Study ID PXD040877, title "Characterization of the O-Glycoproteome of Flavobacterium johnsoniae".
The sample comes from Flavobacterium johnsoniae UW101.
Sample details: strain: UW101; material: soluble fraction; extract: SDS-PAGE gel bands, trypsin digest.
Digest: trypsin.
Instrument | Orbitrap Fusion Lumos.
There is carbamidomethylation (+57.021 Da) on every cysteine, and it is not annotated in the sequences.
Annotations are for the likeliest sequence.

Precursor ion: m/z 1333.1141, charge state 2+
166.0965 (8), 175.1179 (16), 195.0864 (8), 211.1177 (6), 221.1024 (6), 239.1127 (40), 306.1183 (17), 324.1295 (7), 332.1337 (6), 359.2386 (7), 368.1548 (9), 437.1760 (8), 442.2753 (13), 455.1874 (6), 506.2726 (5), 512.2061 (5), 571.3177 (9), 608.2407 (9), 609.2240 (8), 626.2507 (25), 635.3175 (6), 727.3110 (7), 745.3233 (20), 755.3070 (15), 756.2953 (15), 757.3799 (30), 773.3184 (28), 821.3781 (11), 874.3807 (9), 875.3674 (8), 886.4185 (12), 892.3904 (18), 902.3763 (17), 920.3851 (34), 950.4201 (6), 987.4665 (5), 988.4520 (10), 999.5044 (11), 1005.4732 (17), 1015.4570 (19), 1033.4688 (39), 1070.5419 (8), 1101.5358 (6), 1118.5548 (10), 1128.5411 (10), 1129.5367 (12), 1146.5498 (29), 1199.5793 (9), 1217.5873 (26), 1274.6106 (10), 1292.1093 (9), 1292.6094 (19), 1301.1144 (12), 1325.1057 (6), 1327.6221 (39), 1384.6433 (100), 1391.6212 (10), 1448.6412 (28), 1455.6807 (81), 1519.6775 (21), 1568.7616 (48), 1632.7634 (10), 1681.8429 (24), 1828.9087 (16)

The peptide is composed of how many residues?
It contains 24 residues.

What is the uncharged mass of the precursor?
Mass (neutral) 2664.214 Da, computed as (m/z − 1.00728) × 2.

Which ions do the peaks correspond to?
y1+ = 175.1179 | y3+ = 359.2386 | y4+ = 506.2726 | y5+ = 635.3175 | y7+ = 821.3781 | y8+ = 950.4201 | y12+ = 1391.6212 | y13+ = 1448.6412 | y14+ = 1519.6775 | y15+ = 1632.7634 | b2+ = 239.1127 | b3+ = 368.1548 | b4+ = 455.1874 | b5+ = 512.2061 | b6+ = 626.2507 | b7+ = 773.3184 | b8+ = 920.3851 | b9+ = 1033.4688 | b10+ = 1146.5498 | b11+ = 1217.5873 | b12+ = 1274.6106 | y4-CH4SO+ = 442.2753 | y5-CH4SO+ = 571.3177 | y7-CH4SO+ = 757.3799 | y8-CH4SO+ = 886.4185 | y9-CH4SO+ = 999.5044 | y10-CH4SO+ = 1070.5419 | y12-CH4SO+ = 1327.6221 | y13-CH4SO+ = 1384.6433 | y14-CH4SO+ = 1455.6807 | y15-CH4SO+ = 1568.7616 | y16-CH4SO+ = 1681.8429 | y17-CH4SO+ = 1828.9087 | b2-H2O+ = 221.1024 | b4-H2O+ = 437.1760 | b6-H2O+ = 608.2407 | b6-NH3+ = 609.2240 | b7-H2O+ = 755.3070 | b7-NH3+ = 756.2953 | b8-H2O+ = 902.3763 | b9-H2O+ = 1015.4570 | b10-H2O+ = 1128.5411 | b11-H2O+ = 1199.5793 | a2+ = 211.1177 | a7+ = 745.3233 | a8+ = 892.3904 | a9+ = 1005.4732 | a10+ = 1118.5548 | precursor-CH4SO++ = 1301.1144 | b10-H2O+ isotope = 1129.5367

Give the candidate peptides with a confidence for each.
HTESGNFFLLAGPCAIEGEEM[+15.9949]ALR (near certain, 99%)